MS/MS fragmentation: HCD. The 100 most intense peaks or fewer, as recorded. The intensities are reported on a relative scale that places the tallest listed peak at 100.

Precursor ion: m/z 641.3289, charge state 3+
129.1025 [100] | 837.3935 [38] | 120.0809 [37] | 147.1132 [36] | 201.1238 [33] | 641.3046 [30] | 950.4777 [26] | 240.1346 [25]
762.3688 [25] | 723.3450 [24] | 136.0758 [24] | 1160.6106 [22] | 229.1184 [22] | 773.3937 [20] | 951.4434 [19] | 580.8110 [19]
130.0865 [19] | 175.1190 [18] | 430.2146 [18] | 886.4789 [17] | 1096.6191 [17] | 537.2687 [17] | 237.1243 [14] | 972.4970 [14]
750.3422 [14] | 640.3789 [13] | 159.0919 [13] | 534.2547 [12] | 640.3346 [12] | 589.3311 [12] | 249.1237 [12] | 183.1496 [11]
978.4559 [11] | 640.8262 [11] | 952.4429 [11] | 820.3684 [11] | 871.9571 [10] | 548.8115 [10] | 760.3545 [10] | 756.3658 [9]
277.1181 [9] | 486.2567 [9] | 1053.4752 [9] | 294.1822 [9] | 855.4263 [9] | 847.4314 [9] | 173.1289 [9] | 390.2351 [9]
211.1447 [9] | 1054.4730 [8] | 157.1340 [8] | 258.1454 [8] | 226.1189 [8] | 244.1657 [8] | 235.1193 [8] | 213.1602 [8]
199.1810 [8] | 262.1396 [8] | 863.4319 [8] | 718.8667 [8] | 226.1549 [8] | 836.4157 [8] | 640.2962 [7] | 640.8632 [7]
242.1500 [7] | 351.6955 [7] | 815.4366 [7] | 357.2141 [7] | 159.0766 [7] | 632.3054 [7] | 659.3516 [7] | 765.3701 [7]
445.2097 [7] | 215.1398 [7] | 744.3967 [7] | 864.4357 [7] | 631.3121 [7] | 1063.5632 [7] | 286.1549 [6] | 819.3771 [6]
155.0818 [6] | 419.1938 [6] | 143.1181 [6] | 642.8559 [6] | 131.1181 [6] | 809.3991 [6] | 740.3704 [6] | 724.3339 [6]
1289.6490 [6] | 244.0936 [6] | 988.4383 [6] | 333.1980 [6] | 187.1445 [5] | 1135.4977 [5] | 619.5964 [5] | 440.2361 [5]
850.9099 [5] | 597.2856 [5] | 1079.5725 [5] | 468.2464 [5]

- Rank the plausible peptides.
  VEKEFEPLLNWM(ox)KDK
Confidence: 99%

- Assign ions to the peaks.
  147.1132 y1
262.1396 y2
390.2351 y3
537.2687 y4
723.3450 y5
837.3935 y6
950.4777 y7
1063.5632 y8
1160.6106 y9
580.8110 y9 2+
1289.6490 y10
718.8667 y11 2+
847.4314 y13 2+
229.1184 b2
357.2141 b3
486.2567 b4
762.3688 b6
430.2146 b7 2+
972.4970 b8
129.1025 y1-H2O
130.0865 y1-NH3
659.3516 y5-CH4SO
773.3937 y6-CH4SO
819.3771 y6-H2O
820.3684 y6-NH3
886.4789 y7-CH4SO
1096.6191 y9-CH4SO
548.8115 y9-CH4SO 2+
815.4366 y13-CH4SO 2+
468.2464 b4-H2O
235.1193 b4-NH3 2+
201.1238 a2
534.2547 internal EKEF
120.0809 imm F
159.0919 imm W

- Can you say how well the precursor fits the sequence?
  m/z calculated: 641.3291. Resulting error: -0.3 ppm.

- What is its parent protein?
  Endoplasmin (HSP90B1, P14625), residues 611 to 625.

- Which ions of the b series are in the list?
  b2, b3, b4, b6, b7 and b8.